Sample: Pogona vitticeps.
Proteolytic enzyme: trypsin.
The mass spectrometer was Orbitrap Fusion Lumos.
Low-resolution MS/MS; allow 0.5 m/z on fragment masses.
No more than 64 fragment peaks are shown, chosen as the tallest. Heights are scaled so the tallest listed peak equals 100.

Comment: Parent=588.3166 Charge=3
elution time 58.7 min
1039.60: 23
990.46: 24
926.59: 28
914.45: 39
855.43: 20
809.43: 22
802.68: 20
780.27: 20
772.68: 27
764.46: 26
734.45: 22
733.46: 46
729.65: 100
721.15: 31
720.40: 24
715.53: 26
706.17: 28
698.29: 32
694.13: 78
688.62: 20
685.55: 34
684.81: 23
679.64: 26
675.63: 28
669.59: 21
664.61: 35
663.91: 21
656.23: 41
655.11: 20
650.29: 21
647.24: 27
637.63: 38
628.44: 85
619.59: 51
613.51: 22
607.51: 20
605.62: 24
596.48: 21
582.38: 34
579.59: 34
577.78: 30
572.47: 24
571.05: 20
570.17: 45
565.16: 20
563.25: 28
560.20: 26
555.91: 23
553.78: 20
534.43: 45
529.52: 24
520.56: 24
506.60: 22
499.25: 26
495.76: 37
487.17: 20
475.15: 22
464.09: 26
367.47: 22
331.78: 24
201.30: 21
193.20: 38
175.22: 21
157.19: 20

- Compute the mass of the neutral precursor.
  Subtract 1.00728 from the m/z and multiply the result by 3: 1761.928 Da.

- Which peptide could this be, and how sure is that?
  LRSKLEQAIDTMALSS
P(correct): 99%

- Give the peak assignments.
  b13++ 729.65
b11++ 628.44
b12++ 694.13
b11-H2O++ 619.59
y2 193.20
precursor-H2O+++ 582.38
b10++ 577.78
b8 926.59
b8++ 464.09
b9++ 520.56
b13-H2O++ 720.40
b9 1039.60
b7 855.43